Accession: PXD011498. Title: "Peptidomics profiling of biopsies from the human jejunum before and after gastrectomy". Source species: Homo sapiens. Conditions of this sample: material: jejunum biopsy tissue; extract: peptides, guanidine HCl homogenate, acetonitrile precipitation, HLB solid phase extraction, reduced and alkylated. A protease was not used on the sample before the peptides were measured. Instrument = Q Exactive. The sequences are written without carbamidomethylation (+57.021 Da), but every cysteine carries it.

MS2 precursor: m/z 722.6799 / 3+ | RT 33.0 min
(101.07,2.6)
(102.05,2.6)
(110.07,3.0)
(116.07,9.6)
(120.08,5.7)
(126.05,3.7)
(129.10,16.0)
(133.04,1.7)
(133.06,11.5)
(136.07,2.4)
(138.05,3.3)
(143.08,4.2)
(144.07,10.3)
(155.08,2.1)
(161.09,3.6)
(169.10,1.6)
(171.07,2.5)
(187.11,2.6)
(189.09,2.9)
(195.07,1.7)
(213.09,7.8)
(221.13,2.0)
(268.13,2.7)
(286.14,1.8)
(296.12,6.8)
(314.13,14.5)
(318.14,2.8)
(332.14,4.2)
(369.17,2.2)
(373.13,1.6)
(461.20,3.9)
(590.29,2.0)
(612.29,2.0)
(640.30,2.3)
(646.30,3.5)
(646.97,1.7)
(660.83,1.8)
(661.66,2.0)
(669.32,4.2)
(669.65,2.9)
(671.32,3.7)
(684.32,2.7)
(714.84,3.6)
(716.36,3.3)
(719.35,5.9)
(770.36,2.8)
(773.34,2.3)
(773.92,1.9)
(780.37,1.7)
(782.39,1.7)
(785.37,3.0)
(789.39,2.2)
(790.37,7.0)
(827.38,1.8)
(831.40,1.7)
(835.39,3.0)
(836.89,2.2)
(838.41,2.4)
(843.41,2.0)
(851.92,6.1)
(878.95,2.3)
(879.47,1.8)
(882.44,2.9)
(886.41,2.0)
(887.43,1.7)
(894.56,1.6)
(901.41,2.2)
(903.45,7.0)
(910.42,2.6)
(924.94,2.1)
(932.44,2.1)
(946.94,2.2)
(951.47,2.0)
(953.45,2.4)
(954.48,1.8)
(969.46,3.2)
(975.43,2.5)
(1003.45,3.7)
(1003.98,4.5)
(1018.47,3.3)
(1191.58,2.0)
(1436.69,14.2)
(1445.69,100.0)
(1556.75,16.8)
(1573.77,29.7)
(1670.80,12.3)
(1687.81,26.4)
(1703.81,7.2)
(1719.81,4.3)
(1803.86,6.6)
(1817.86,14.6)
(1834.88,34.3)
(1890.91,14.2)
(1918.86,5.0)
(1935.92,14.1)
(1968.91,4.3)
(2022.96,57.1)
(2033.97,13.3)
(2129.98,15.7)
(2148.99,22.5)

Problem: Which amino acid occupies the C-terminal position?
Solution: The residue is asparagine (N).

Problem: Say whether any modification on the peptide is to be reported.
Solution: Yes, this peptide has acetylation on the N-terminus.

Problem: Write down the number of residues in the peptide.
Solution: Length: 18 residues.

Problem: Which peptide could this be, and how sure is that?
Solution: (+42.01)-TSTFNPRECKLSKQEGQN
Confidence: near certain, 99%
Not ruled out: none found

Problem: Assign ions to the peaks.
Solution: y1 at 133.06, y3 at 318.14, y7 at 790.37, y8 at 903.45, y10 at 1191.58, y13 at 1573.77, y14 at 1687.81, y15 at 1834.88, y15(3+) at 612.29, y16 at 1935.92, y17 at 2022.96, b1 at 144.07, b3 at 332.14, b14 at 1719.81, b15(2+) at 924.94, b16(2+) at 953.45, b17 at 2033.97, y7-17 at 773.34, y13-17 at 1556.75, y14-17 at 1670.80, y14-18(2+) at 835.39, y15-17 at 1817.86, b2-18 at 213.09, b3-18 at 314.13, b4-18 at 461.20, b12-18 at 1445.69, b14-17(2+) at 851.92, a1 at 116.07, internal ST-28 at 161.09, internal ST-18 at 171.07, internal ST at 189.09, imm Q at 101.07, imm E at 102.05, imm F at 120.08, imm C(cam) at 133.04